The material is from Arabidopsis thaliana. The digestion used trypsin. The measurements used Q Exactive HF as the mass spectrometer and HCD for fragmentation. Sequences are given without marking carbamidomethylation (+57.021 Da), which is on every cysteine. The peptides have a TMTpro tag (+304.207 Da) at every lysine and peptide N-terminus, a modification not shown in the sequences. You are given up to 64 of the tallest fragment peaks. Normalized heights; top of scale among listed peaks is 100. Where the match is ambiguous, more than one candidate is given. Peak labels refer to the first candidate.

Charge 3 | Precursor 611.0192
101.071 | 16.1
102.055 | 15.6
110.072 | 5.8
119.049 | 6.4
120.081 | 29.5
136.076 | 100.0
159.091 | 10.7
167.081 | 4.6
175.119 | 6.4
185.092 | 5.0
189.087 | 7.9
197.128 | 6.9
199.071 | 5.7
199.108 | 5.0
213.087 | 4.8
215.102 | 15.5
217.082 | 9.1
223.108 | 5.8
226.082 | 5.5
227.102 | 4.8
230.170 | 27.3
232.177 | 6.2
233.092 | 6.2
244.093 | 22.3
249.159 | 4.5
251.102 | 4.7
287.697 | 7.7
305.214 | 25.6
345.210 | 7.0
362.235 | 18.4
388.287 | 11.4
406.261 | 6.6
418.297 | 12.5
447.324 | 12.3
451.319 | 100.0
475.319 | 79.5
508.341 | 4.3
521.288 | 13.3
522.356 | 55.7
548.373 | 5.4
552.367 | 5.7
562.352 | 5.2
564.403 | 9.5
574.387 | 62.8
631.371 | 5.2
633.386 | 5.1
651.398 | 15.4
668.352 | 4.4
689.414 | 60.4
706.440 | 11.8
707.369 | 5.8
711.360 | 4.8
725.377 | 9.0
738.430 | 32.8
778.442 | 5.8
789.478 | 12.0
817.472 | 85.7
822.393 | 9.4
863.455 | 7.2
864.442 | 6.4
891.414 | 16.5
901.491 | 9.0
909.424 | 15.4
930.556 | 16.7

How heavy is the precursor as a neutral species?
1830.036 Da, from (m/z − 1.00728) × 3.

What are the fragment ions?
451.32: y1 | 522.36: y2 | 651.40: y3 | 738.43: y4 | 901.49: y5 | 362.24: b1 | 475.32: b2 | 574.39: b3 | 689.41: b4 | 817.47: b5 | 930.56: b6 | 633.39: y3-H2O | 447.32: a2 | 789.48: a5 | 189.09: internal SE-CO | 199.07: internal SE-H2O | 215.10: internal VD | 217.08: internal SE | 223.11: internal YS-CO | 233.09: internal YS-H2O | 244.09: internal DQ | 251.10: internal YS | 101.07: Q immonium | 102.06: E immonium | 136.08: Y immonium | 305.21: tag ion

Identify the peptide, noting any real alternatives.
GIVDQLYSEAK, confident

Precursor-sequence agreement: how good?
The expected m/z is 611.0201, making the error -1.4 ppm.

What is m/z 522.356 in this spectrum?
Assignment for m/z 522.356: y2, i.e. the last 2 residues (AK), charge 1+.

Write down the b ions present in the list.
b1, b2, b3, b4, b5 and b6.